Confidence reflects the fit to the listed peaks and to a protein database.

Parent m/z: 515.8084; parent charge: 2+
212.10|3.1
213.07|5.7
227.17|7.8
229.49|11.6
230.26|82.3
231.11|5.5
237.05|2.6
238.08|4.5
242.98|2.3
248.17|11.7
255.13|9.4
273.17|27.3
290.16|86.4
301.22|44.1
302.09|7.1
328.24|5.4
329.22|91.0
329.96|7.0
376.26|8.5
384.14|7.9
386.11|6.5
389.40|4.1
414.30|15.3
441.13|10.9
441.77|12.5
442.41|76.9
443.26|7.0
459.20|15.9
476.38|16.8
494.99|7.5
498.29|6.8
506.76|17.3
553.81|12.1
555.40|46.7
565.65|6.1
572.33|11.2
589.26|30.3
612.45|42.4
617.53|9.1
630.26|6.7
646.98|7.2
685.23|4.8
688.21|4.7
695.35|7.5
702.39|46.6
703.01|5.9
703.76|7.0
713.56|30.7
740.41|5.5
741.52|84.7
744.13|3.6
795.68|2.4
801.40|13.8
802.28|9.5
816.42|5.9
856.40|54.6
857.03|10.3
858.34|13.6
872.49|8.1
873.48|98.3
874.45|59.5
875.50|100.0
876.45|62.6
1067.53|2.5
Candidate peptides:
#1 (tmt)-VILGEDR (prob. 99%)
Modifications: a TMT 6/10/11-plex tag on the N-terminus | Precursor mass error: +0.1 ppm | Bond coverage: 6 of 6 | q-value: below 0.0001 | Protein: Transcription elongation factor SPT5 (Supt5h, O55201) | Protein positions: 1037-1043 | Protein's organism: Mus musculus | Measured neutral mass: 1029.602 Da | Order not shown by the fragments: none
Annotated peaks: 290.16 y2+; 476.38 y4+; 589.26 y5+; 702.39 y6+; 329.22 b1+; 442.41 b2+; 555.40 b3+; 612.45 b4+; 741.52 b5+; 856.40 b6+; 273.17 y2-NH3+; 459.20 y4-NH3+; 572.33 y5-NH3+; 301.22 a1+; 414.30 a2+; 506.76 precursor-H2O++; 443.26 b2+ isotope

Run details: Species sampled: Mus musculus. Proteolysis: trypsin. Instrument of acquisition: Orbitrap Eclipse. Fragment m/z values are accurate only to about 0.5.